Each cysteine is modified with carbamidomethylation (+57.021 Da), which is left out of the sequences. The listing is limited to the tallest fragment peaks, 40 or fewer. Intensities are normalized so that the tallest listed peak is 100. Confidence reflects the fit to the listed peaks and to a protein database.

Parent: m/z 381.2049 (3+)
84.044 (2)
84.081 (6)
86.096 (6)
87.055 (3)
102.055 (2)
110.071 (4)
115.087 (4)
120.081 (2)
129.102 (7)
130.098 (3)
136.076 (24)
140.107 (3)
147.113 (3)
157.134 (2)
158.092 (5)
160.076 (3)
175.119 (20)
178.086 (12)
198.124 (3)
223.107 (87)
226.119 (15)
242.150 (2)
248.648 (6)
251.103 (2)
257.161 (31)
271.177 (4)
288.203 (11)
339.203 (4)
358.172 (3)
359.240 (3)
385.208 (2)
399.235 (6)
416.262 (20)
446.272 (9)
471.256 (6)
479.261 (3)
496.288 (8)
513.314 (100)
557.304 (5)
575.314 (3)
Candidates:
  KQALYEYAR (85%)
Modified residues: none
Monoisotopic mass: 1140.5928 Da
Fragment assignments: 175.119 -> y(1) +R; 257.161 -> b(2) +KQ; 158.092 -> y(1)-NH3; 120.081 -> b(2)-H2O 2+; 84.044 -> immonium E-H2O; 84.081 -> immonium K-NH3; 86.096 -> immonium L/I; 102.055 -> immonium E; 136.076 -> immonium Y
Further peaks fit a co-eluting peptide: NKDLPESALR (3+), giving 288.203 -> y(2); 358.172 -> b(3); 359.240 -> y(3); 446.272 -> y(4); 471.256 -> b(4); 575.314 -> y(5)

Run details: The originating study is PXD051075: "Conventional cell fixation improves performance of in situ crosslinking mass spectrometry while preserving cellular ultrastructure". Species in the dataset: Escherichia coli and Homo sapiens. Sample conditions: strain: A549; material: cells; treatment: no fixation; dose: 1 mM labeling reagent; time: 30 min labeling; medium: Ham's F-12K with 10% FBS. The protease here was trypsin. Instrument used: Orbitrap Eclipse. Fragmentation used: HCD.